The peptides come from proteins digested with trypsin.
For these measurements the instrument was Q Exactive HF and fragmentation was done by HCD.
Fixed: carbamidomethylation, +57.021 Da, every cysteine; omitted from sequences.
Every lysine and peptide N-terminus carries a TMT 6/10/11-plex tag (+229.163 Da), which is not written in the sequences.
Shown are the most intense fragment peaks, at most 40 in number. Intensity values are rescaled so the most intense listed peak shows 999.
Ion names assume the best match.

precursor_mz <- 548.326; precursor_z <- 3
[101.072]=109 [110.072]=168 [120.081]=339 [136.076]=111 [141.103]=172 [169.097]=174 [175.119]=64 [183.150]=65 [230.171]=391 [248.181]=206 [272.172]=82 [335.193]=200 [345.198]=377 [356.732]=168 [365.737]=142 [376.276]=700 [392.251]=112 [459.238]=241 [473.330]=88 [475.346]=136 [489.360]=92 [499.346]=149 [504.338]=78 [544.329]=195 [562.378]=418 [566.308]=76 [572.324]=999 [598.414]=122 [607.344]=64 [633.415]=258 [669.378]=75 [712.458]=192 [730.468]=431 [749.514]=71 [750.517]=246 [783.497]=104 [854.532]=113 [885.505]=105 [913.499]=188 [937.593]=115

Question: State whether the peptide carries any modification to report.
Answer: No.

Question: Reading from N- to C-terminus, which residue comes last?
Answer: Lysine [K].

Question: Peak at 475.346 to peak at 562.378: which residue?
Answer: That is a gap of 87.032, so it matches serine (S) (residue mass 87.032).

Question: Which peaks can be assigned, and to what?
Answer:
mz,ion
376.276,y1
475.346,y2
562.378,y3
633.415,y4
730.468,y5
365.737,y5^2
345.198,b1
459.238,b2
572.324,b3
669.378,b4
913.499,b6
712.458,y5-18
356.732,y5-18^2
544.329,a3
885.505,a6
141.103,internal-PA-28
169.097,internal-PA
120.081,immonium F
230.171,cleaved tag

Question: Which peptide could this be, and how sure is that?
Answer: DNLPPFPASVK [very strong]

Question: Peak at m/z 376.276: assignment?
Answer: m/z 376.276 is labelled y1, which refers to the last residue (K), charge 1+.

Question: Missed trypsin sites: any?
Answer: None were missed.

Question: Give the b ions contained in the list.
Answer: b1, b2, b3, b4 and b6.